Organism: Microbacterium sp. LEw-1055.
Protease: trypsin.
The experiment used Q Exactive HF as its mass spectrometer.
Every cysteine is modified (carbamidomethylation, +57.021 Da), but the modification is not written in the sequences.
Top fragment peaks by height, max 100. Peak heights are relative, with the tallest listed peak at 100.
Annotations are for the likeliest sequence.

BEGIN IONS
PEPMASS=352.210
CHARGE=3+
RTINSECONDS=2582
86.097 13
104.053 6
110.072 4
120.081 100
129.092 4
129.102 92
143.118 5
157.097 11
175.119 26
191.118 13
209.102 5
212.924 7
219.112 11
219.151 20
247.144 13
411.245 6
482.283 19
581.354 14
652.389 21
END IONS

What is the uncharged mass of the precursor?
In daltons, 1053.608, from (m/z − 1.00728) × 3.

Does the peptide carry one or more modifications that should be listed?
Modifications to report: none.

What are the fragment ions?
175.12 y1 +R, 411.25 y3 +HV, 482.28 y4 +A, 581.35 y5 +V, 652.39 y6 +A, 157.10 b2 +GV, 129.10 a2, 191.12 internal-FA-CO, 209.10 internal-AH, 219.11 internal-FA, 219.15 internal-VF-CO, 247.14 internal-VF, 110.07 imm(H), 120.08 imm(F)

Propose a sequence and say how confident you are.
GVVFAVAHVR, probability 0.99

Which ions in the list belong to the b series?
b2.

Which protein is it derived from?
Oligopeptidase B (DC432_02015, A0A2T7WWQ9, Microbacterium testaceum), residues 499 to 508 (other genes whose proteins hold it: 1).